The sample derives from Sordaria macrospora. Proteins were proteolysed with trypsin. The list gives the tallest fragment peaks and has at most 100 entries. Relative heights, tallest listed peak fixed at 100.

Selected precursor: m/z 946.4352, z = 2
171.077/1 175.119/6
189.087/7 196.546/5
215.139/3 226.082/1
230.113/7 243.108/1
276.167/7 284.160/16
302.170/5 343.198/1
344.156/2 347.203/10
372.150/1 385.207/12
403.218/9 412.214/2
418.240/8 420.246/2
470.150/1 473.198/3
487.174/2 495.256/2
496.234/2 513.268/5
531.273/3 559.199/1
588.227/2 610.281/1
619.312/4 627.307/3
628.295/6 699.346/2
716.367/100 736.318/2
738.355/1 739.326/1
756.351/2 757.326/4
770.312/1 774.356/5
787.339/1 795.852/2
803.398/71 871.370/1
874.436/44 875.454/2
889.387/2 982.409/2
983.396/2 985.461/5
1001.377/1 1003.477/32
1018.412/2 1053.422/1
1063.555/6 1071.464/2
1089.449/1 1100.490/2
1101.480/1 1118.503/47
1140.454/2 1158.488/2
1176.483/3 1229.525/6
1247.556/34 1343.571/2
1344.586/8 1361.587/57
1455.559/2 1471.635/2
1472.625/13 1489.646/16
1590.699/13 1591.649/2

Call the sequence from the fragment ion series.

The precursor at m/z 946.4352 with charge 2+ has a neutral mass of 1890.856 Da.

The y-ion series, read from the C-terminus, with a start of 19.018 (water plus a proton):
y1 175.119: +156.101 = R
y2 276.167: +101.048 = T
y3 347.203: +71.036 = A
y4 418.240: +71.037 = A
y6 619.312: +201.072 = a mass that would fit N + S
y7 716.367: +97.055 = P
y8 803.398: +87.031 = S
y9 874.436: +71.038 = A
y10 1003.477: +129.041 = E
y11 1118.503: +115.026 = D
y12 1247.556: +129.053 = E
y13 1361.587: +114.031 = N
y14 1489.646: +128.059 = Q
y15 1590.699: +101.053 = T
End of the y ladder to MH+: 301.16 = a gap that this step does not resolve

b ions: N-terminus first, starting mass one proton (1.007):
b2 189.087: +188.080 = a mass that would fit G + M, or S + T
b3 302.170: +113.083 = L/I
b4 403.218: +101.048 = T
b5 531.273: +128.055 = Q
b7 774.356: +243.083 = a mass that would fit D + Q, or E + N, or G + W
b8 889.387: +115.031 = D

Combined: (188.080 Da)LTQNEDEASP(201.072 Da)AATR. These steps give only the mass of each gap. Mass does not tell L from I, so L stands for either.

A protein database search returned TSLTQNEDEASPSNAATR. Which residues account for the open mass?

The gap of 188.080 is TS, calculated 188.080.
The gap of 201.072 is SN, calculated 201.075.
The whole peptide comes to 1890.856 Da, against 1890.856 measured.

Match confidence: 99%
Peaks accounted for: 175.119 -> y1; 276.167 -> y2; 347.203 -> y3; 418.240 -> y4; 619.312 -> y6; 716.367 -> y7; 803.398 -> y8; 874.436 -> y9; 1003.477 -> y10; 1118.503 -> y11; 1247.556 -> y12; 1361.587 -> y13; 1489.646 -> y14; 1590.699 -> y15; 795.852 -> y15²⁺; 189.087 -> b2; 302.170 -> b3; 403.218 -> b4; 531.273 -> b5; 774.356 -> b7; 889.387 -> b8; 699.346 -> y7-NH3; 985.461 -> y10-H2O; 1100.490 -> y11-H2O; 1101.480 -> y11-NH3; 1229.525 -> y12-H2O; 1471.635 -> y14-H2O; 1472.625 -> y14-NH3; 736.318 -> y14-H2O²⁺; 787.339 -> y15-NH3²⁺; 171.077 -> b2-H2O; 284.160 -> b3-H2O; 385.207 -> b4-H2O; 513.268 -> b5-H2O; 627.307 -> b6-H2O; 628.295 -> b6-NH3; 756.351 -> b7-H2O; 757.326 -> b7-NH3; 871.370 -> b8-H2O; 1071.464 -> b10-H2O; 1158.488 -> b11-H2O; 1343.571 -> b13-NH3; 215.139 -> int(LT); 230.113 -> int(TQ); 243.108 -> int(QN); 343.198 -> int(LTQ); 344.156 -> int(TQN); 372.150 -> int(QNE); 473.198 -> int(TQNE); 487.174 -> int(QNED)